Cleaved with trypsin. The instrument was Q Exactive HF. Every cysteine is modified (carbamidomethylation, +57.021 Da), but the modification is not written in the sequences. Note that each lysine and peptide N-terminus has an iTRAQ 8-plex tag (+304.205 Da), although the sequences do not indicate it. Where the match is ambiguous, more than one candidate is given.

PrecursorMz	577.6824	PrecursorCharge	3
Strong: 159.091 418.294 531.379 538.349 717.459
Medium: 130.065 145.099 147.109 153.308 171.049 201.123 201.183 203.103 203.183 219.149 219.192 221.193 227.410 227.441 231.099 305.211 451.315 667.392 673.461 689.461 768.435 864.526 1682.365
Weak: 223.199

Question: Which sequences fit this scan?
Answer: LLWFVTESK (confident, 99%)

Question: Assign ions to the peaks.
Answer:
m/z 451.315: y1+
m/z 538.349: y2+
m/z 667.392: y3+
m/z 768.435: y4+
m/z 418.294: b1+
m/z 531.379: b2+
m/z 717.459: b3+
m/z 864.526: b4+
m/z 689.461: a3+
m/z 201.123: int(VT)
m/z 203.103: int(TE-CO)
m/z 231.099: int(TE)
m/z 159.091: imm(W)
m/z 305.211: intact tag

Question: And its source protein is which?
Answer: Disco interacting C (DIP2C, A0A452FYR7), residues 522 to 530; the same sequence is also encoded elsewhere (other genes: 5).

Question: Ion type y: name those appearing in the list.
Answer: y1, y2, y3 and y4.

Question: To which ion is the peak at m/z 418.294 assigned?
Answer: m/z: 418.294 | Ion: b1+ | Description: the first residue (L), charge 1+